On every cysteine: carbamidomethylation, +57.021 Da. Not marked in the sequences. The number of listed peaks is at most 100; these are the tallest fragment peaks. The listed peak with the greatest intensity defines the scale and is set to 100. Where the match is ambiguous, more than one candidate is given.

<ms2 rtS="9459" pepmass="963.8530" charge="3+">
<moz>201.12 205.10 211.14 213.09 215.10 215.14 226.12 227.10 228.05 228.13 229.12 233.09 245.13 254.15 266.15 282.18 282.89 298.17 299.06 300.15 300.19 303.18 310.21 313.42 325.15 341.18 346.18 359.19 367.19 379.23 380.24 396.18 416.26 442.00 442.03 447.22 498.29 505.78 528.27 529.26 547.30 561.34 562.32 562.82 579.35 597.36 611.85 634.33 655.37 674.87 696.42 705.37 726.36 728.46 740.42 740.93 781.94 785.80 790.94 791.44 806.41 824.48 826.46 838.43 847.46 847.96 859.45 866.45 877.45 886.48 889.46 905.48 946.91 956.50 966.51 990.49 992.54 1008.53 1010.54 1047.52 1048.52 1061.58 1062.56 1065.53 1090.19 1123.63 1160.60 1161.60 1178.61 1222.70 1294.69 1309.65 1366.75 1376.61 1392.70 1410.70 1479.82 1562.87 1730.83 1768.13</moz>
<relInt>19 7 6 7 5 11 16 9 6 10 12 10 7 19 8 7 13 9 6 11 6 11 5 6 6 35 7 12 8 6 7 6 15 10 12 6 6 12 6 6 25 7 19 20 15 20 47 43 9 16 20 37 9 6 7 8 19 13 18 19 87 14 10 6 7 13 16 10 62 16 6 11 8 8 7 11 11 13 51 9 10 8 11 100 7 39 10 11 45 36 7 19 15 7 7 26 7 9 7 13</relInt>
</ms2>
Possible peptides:
  LPSVTVVQGELVSGLTMLTSATASMLQR (fairly confident)
Modified residues: none | Elemental formula: C124H217N33O41S2 | Calculated monoisotopic mass: 2888.5351 Da | Error: +0.7 ppm | Bonds covered: 21 of 27 | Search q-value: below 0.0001 | From protein: Large ribosomal subunit protein uL10m (MRPL10, A0A671WQH1) | Measured neutral mass: 2888.537 Da
Matched peaks: [(201.12, "internal VT"), (205.10, "internal TM-28"), (211.14, "b2"), (215.14, "internal LT"), (228.13, "internal VQ"), (233.09, "internal TM"), (245.13, "internal ML"), (282.18, "internal VTV-18"), (298.17, "b3"), (300.15, "internal GEL"), (300.19, "internal VTV"), (303.18, "y2"), (346.18, "internal LTM"), (359.19, "internal SGLT"), (379.23, "b4-18"), (416.26, "y3"), (447.22, "internal TMLT"), (498.29, "b5"), (547.30, "y4"), (579.35, "b6-18"), (597.36, "b6"), (634.33, "y5"), (696.42, "b7"), (705.37, "y6"), (806.41, "y7"), (824.48, "b8"), (877.45, "y8"), (992.54, "b10-18"), (1010.54, "b10"), (1047.52, "y10-18"), (1048.52, "y10-18+i"), (1065.53, "y10"), (1123.63, "b11"), (1160.60, "y11-18"), (1161.60, "y11-18+i"), (1178.61, "y11"), (1222.70, "b12"), (1309.65, "y12"), (1366.75, "b14"), (1392.70, "y13-18"), (1410.70, "y13"), (1479.82, "b15"), (1562.87, "b16-18")]

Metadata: Sample from Sparus aurata. Peptides were generated by digestion with trypsin. Mass spectrometer: Q Exactive.